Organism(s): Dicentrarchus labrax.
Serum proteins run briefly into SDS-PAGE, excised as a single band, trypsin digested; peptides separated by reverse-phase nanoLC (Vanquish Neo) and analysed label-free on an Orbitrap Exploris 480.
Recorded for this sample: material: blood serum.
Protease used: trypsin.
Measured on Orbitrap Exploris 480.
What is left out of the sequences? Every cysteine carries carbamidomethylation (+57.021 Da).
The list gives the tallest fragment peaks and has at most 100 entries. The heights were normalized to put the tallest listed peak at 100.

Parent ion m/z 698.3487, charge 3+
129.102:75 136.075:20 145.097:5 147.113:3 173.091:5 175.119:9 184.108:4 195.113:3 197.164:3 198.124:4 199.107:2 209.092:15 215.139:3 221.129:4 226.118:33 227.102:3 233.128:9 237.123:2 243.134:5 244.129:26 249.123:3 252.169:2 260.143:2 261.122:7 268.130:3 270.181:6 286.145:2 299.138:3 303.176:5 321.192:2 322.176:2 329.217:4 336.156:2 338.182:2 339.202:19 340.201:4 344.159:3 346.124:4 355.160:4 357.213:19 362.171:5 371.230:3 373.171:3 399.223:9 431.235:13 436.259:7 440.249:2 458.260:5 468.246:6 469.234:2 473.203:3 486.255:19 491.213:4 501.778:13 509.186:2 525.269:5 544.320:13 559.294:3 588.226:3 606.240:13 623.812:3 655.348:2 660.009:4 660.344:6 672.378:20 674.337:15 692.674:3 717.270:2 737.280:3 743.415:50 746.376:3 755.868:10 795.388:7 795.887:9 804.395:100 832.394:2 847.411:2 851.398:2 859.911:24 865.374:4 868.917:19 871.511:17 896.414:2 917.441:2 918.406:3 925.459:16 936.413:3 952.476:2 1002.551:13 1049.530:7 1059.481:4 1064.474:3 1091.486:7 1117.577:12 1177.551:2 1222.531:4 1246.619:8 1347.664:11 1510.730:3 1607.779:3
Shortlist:
- DKLEPYTEDMKAQIQQR: 99%
Formula: C89H145N25O31S | Calculated mass: 2092.0259 Da | Intensity explained: 74% | Bond coverage: 16 of 16 | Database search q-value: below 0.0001 | Residues whose order the peaks leave open: none
Annotation:
136.075	imm(Y)
175.119	y1
215.139	internal LE-CO
226.118	b2-H2O
227.102	b2-NH3
233.128	internal PY-CO
243.134	internal LE
244.129	b2
260.143	internal MK
261.122	internal PY
303.176	y2
329.217	a3
339.202	b3-H2O
344.159	internal PYT-H2O
346.124	internal TED
357.213	b3
362.171	internal PYT
371.230	internal KLE
431.235	y3
436.259	y7++
458.260	a4
468.246	b4-H2O
486.255	b4
491.213	internal EPYT
501.778	y8++
509.186	internal YTED
544.320	y4
559.294	y9++
606.240	internal PYTED
623.812	y10++
655.348	y5-NH3
660.009	y16+++
660.344	y16+++ isotope
672.378	y5
674.337	y11++
692.674	precursor-NH3+++
737.280	internal PYTEDM
743.415	y6
746.376	b6
755.868	y12++
795.388	y13-H2O++
795.887	y13-NH3++
804.395	y13++
847.411	b7
859.911	y14-H2O++
868.917	y14++
871.511	y7
925.459	y15++
1002.551	y8
1091.486	b9
1117.577	y9
1222.531	b10
1246.619	y10
1347.664	y11
1510.730	y12
1607.779	y13